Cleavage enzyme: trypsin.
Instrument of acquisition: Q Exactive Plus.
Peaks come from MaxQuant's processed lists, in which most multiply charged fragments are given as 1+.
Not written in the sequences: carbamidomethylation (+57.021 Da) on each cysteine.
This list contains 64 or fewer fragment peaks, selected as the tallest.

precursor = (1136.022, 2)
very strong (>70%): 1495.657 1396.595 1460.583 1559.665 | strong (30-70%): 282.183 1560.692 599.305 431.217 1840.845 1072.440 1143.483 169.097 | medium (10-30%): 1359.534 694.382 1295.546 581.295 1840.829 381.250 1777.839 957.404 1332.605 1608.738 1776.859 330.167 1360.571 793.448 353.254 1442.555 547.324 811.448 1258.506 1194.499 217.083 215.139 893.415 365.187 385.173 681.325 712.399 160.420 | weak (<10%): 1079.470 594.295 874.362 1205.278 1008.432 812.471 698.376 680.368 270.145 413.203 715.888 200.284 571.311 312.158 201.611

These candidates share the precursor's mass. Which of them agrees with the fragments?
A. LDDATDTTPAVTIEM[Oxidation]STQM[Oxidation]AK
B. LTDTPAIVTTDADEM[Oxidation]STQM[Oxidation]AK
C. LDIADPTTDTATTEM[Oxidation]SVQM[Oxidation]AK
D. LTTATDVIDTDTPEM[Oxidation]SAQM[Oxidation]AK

B

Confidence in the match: 0.99
Ion assignments: 169.097: PA internal; 215.139: b2; 217.083: TD internal; 270.145: TPA internal; 282.183: PAI internal; 312.158: b3-18; 330.167: b3; 365.187: y3; 381.250: PAIV internal; 385.173: DTPA internal; 413.203: b4-18; 431.217: b4; 571.311: a6; 581.295: b6-18; 594.295: y5; 599.305: b6; 681.325: y6; 694.382: b7-18; 712.399: b7; 793.448: b8-18; 811.448: b8; 957.404: y8; 1008.432: y9-64; 1072.440: y9; 1079.470: y20^2+; 1143.483: y10; 1194.499: y11-64; 1258.506: y11; 1295.546: y12-64; 1359.534: y12; 1396.595: y13-64; 1442.555: y13-18; 1460.583: y13; 1495.657: y14-64; 1559.665: y14; 1608.738: y15-64; 1840.829: y17